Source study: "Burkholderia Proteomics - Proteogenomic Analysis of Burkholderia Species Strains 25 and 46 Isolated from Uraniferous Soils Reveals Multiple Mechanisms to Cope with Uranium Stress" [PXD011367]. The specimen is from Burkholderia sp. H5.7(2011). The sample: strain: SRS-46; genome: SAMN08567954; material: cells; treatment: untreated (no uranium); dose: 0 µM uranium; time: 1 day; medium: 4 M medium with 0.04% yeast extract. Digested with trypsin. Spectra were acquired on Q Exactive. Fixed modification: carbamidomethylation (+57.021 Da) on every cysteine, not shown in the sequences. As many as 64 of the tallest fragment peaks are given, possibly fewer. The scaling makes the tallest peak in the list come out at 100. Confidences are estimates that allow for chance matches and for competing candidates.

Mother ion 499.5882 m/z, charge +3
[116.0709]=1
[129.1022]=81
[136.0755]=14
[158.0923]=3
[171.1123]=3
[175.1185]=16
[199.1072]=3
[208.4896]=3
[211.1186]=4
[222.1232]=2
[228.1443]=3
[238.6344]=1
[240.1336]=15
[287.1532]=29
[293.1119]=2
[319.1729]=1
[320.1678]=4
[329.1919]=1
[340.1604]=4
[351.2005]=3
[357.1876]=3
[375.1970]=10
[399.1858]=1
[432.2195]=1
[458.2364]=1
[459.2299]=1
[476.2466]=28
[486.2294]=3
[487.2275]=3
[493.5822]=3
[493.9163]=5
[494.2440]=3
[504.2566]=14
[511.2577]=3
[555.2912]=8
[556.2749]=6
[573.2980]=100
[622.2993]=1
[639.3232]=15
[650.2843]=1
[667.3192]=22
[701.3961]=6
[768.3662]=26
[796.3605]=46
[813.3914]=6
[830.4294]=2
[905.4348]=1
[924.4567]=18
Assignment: AREFYEKPTAER (prob. 99%)
PTMs: none; Elemental formula: C66H101N19O21; Error: +0.6 ppm; Bond coverage: 9 of 11; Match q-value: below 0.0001; Protein match: Small ribosomal subunit protein bS21 (rpsU, A0A103AN37); Position in protein: 34-45; Measured neutral mass: 1495.743 Da; Order not shown by the fragments: A1-R2, A10-E11
Annotated peaks: 136.0755 [imm. Y], 158.0923 [y1-NH3], 171.1123 [int(PT-CO)], 175.1185 [y1], 199.1072 [int(PT)], 211.1186 [b2-NH3], 228.1443 [b2], 287.1532 [y5²⁺], 293.1119 [int(YE)], 329.1919 [a3], 340.1604 [b3-NH3], 351.2005 [y6²⁺], 357.1876 [b3], 375.1970 [y3], 399.1858 [int(PTAE)], 458.2364 [y4-H2O], 476.2466 [y4], 487.2275 [b4-NH3], 493.5822 [prec-H2O³⁺], 493.9163 [prec-NH3³⁺], 504.2566 [b4], 511.2577 [b8²⁺], 555.2912 [y5-H2O], 556.2749 [y5-NH3], 573.2980 [y5], 639.3232 [a5], 667.3192 [b5], 701.3961 [y6], 768.3662 [a6], 796.3605 [b6], 830.4294 [y7], 924.4567 [b7]